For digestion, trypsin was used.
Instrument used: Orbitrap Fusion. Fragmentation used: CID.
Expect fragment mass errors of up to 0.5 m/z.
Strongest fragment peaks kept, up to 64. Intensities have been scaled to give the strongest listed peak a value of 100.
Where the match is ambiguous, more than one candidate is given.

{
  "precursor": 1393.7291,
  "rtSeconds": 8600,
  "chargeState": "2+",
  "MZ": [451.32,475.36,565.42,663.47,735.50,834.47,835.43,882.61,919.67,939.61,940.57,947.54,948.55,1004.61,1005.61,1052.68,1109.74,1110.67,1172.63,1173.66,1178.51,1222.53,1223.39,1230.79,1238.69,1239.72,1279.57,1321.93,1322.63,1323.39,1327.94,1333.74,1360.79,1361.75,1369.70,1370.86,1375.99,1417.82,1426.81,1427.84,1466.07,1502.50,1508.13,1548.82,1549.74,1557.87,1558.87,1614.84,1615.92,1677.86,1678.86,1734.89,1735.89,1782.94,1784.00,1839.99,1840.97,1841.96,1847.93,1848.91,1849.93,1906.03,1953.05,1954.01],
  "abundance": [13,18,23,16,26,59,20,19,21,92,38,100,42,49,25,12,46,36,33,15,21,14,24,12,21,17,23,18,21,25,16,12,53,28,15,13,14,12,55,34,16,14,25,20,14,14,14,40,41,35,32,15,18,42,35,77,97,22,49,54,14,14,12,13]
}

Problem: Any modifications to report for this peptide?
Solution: Yes, it has a TMTpro tag on the N-terminus and a TMTpro tag on K23.

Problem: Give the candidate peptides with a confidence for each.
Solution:
  (+304.21)-GIGMGNIGPAGMGMEGIGFGINK(+304.21), 0.99

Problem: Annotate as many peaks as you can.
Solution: y1+ 451.32 | b2+ 475.36 | y2+ 565.42 | b4+ 663.47 | y4+ 735.50 | b6+ 834.47 | b6+ M+1 835.43 | y5+ 882.61 | y6+ 939.61 | y6+ M+1 940.57 | b7+ 947.54 | b7+ M+1 948.55 | b8+ 1004.61 | b8+ M+1 1005.61 | y7+ 1052.68 | y8+ 1109.74 | y8+ M+1 1110.67 | b10+ 1172.63 | b10+ M+1 1173.66 | y9+ 1238.69 | y9+ M+1 1239.72 | b12+ 1360.79 | b12+ M+1 1361.75 | y10+ 1369.70 | y10+ M+1 1370.86 | b13+ 1417.82 | y11+ 1426.81 | y11+ M+1 1427.84 | b14+ 1548.82 | b14+ M+1 1549.74 | y12+ 1557.87 | y12+ M+1 1558.87 | y13+ 1614.84 | y13+ M+1 1615.92 | b15+ 1677.86 | b15+ M+1 1678.86 | b16+ 1734.89 | b16+ M+1 1735.89 | y15+ 1782.94 | y15+ M+1 1784.00 | y16+ 1839.99 | y16+ M+1 1840.97 | b17+ 1847.93 | b17+ M+1 1848.91 | y17+ 1953.05 | y17+ M+1 1954.01

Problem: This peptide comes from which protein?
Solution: Heterogeneous nuclear ribonucleoprotein M (HNRNPM, P52272), residues 323 to 345.

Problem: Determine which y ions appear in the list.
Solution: y1, y2, y4, y5, y6, y7, y8, y9, y10, y11, y12, y13, y15, y16 and y17.